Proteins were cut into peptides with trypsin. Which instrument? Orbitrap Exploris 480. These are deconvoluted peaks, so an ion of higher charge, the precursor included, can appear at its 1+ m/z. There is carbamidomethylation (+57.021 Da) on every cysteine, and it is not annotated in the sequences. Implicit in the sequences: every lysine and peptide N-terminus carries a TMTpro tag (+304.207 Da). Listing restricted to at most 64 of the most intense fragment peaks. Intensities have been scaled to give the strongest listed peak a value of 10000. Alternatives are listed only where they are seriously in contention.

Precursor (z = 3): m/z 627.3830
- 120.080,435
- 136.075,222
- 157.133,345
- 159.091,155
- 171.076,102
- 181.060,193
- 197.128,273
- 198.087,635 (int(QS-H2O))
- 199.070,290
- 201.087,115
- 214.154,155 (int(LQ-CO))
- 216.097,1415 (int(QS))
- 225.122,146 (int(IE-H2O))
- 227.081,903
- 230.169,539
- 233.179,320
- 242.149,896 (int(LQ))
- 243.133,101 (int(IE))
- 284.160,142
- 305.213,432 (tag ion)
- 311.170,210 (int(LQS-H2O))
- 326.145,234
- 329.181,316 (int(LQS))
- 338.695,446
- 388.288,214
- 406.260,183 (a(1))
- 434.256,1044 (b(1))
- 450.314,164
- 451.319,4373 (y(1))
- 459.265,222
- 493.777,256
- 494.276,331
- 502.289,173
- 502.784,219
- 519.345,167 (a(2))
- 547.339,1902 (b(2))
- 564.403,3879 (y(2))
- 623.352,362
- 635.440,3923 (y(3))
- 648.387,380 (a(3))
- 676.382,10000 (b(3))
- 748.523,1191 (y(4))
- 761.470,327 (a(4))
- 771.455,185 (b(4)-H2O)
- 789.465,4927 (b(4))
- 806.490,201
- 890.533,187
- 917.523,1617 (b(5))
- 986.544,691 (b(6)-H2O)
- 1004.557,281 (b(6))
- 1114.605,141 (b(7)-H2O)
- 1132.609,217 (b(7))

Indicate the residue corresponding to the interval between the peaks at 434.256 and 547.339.
A gap of 113.083 fits leucine or isoleucine (L/I), residue mass 113.084.

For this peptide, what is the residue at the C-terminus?
Lysine, written K.

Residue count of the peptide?
Peptide length = 11 residues.

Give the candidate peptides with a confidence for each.
EIELQSQLALK
P(correct): 0.99

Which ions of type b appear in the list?
b1, b2, b3, b4, b5, b6 and b7.

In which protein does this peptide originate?
Keratin, type I cytoskeletal 24 (Krt24, Q6IFX1), residues 348 to 358; the same sequence is also encoded elsewhere (other genes: 2).